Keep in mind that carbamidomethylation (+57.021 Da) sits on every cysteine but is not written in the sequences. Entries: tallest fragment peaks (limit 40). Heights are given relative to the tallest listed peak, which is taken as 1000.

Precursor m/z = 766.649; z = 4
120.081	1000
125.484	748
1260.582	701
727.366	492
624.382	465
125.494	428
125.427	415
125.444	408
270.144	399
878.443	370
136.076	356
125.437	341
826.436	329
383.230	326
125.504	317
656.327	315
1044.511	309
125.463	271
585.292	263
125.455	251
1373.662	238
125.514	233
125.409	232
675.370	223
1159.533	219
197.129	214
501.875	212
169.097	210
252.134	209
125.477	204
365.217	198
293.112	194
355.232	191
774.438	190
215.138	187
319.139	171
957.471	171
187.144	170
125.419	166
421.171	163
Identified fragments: 585.29 [y5]; 656.33 [y6]; 727.37 [y7]; 826.44 [y8]; 957.47 [y9]; 1044.51 [y10]; 1159.53 [y11]; 1260.58 [y12]; 1373.66 [y13]; 878.44 [y17^2+]; 215.14 [b2]; 675.37 [b6]; 774.44 [b7]; 197.13 [b2-H2O]; 187.14 [a2]; 169.10 [int PA]; 252.13 [int PAT-H2O]; 270.14 [int PAT]; 293.11 [int YE]; 383.23 [int IPAT]; 421.17 [int YEQ]; 120.08 [imm F]; 136.08 [imm Y]
Assignment: LTAFELVYEQIPATLITDSMVAAAMAHR picked at isotope +1
Probability: 90%
Next best: none found
Elemental formula: C137H220N34O41S2
Theoretical neutral mass: 3061.5617 Da
Bond coverage: 13 of 27
Neutral mass: 3062.567 Da (M+1 peak)
Order taken from the database: L1-T2, A3-L6, Y8-I11, P12-L15, A24-R28

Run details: Origin (species): Homo sapiens. Conditions of this sample: material: Burkitt lymphoma cells; extract: whole proteome; method: Q Exactive LC-MS/MS. Enzyme: trypsin. Tandem mass spectra were obtained by HCD.